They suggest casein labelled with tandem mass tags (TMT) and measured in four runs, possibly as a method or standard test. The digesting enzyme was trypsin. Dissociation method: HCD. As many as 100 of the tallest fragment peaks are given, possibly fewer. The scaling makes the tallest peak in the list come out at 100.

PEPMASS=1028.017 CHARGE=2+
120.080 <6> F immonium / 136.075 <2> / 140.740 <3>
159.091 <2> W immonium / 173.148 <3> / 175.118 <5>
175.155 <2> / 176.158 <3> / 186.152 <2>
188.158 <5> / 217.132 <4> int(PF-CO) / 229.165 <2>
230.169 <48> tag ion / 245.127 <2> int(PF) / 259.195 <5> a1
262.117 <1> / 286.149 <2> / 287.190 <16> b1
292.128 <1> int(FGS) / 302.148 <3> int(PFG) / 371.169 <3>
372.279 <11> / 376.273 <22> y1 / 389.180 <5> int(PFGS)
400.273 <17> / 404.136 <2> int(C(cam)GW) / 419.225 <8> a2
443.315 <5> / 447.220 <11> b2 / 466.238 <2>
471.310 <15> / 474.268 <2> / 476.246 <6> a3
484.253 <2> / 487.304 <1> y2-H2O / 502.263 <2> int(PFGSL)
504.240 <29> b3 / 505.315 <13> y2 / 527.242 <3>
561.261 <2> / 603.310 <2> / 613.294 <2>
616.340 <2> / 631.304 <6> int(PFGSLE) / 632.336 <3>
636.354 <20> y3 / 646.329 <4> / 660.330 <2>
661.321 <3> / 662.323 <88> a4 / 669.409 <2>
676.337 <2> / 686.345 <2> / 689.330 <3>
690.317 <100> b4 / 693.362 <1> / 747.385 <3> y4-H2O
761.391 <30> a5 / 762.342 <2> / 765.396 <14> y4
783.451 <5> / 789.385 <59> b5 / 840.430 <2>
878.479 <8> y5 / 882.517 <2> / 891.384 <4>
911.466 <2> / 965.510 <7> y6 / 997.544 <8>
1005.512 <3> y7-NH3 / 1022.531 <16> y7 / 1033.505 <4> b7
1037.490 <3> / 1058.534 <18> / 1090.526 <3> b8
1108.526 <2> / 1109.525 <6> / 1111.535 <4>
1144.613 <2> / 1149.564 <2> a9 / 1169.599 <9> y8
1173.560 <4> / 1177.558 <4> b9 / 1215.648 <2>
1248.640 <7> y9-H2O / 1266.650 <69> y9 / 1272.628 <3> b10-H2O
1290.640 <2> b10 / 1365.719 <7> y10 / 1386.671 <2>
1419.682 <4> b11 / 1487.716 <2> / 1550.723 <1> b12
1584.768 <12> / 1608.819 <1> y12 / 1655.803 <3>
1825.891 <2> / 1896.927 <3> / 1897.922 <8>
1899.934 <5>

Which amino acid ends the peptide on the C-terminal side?
Lysine [K].

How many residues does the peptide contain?
Peptide length = 14 residues.

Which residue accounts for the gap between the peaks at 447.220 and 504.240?
The observed gap, 57.020, agrees with the residue mass of glycine (G), 57.021.

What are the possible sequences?
(tmt)-GC(cam)GWVPFGSLEMEK(tmt) - 99%

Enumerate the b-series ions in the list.
b1, b2, b3, b4, b5, b7, b8, b9, b10, b11 and b12.